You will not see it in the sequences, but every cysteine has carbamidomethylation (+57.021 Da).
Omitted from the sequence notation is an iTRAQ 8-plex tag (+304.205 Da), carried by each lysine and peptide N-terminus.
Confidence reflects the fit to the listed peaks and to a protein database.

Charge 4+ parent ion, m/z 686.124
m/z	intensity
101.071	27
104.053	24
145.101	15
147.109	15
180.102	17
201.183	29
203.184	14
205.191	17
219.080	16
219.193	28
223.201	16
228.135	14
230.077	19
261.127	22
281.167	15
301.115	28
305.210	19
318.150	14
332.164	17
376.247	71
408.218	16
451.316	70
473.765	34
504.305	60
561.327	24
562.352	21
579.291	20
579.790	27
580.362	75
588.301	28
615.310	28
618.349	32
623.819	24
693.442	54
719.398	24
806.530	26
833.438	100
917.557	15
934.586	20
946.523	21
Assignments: 451.316 y1 +K, 580.362 y2 +E, 693.442 y3 +L, 806.530 y4 +L, 934.586 y5 +Q, 376.247 b1 +A, 504.305 b2 +Q, 561.327 b3 +G, 618.349 b4 +G, 719.398 b5 +T, 833.438 b6 +N, 946.523 b7 +I, 562.352 y2-H2O, 917.557 y5-NH3, 219.080 int. AM[Oxidation], 228.135 int. NI, 230.077 int. ND, 261.127 int. M[Oxidation]L, 301.115 int. NDA, 332.164 int. AM[Oxidation]L, 101.071 Q immonium, 104.053 M immonium, 305.210 cleaved tag
Proposed sequence: AQGGTNINDAM[Oxidation]LMAVQLLEK [uncertain, 50%] / AQGGTNINDAMLM[Oxidation]AVQLLEK [uncertain, 45%]

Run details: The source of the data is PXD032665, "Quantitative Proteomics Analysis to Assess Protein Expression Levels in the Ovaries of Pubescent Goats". The sample comes from Capra hircus. Recorded for this sample: strain: Anhui white goat; material: ovary; itraq mix: prepubertal and pubertal ovaries. The protease used was trypsin. Mass spectrometer used: Q Exactive HF.